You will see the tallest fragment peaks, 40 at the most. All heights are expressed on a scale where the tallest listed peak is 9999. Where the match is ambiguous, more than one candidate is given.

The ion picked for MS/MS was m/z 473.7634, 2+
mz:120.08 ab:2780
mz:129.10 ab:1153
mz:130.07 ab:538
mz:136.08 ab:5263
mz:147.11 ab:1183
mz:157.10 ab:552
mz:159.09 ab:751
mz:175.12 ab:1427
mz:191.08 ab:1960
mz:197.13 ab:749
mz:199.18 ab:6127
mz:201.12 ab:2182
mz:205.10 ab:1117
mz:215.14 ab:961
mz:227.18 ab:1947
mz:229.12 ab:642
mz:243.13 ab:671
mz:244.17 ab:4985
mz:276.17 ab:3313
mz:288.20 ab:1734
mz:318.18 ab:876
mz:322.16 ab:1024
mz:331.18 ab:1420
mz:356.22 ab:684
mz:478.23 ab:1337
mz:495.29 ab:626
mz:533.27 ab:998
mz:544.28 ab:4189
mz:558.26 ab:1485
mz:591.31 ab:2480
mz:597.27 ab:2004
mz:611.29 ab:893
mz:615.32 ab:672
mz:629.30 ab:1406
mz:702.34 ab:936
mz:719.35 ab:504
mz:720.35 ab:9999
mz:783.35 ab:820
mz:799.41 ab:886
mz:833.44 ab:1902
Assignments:
mz,ion
175.12,y1 +R
276.17,y2 +T
478.23,y4 +SD
591.31,y5 +I
720.35,y6 +E
833.44,y7 +I
227.18,b2 +II
356.22,b3 +E
702.34,y6-H2O
199.18,a2
201.12,internal-IS
215.14,internal-IE-CO
243.13,internal-IE
Top hit: IIEISDTR
Conf.: 50%
Alternative assignments: LLELSDTR (confidence 50%)
Measured neutral mass: 945.512 Da

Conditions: The sample analysed here came from Nicotiana benthamiana. Recorded for this sample: material: leaf nuclear fractions and isolated Cajal bodies; extract: fluorescence-activated sorted nuclei and particles, crosslink reversed; method: label-free, Orbitrap Exploris 480, top20 HCD; pooled peak list. enzyme=trypsin. Charge deconvolution was applied to those fragments whose charge was readable.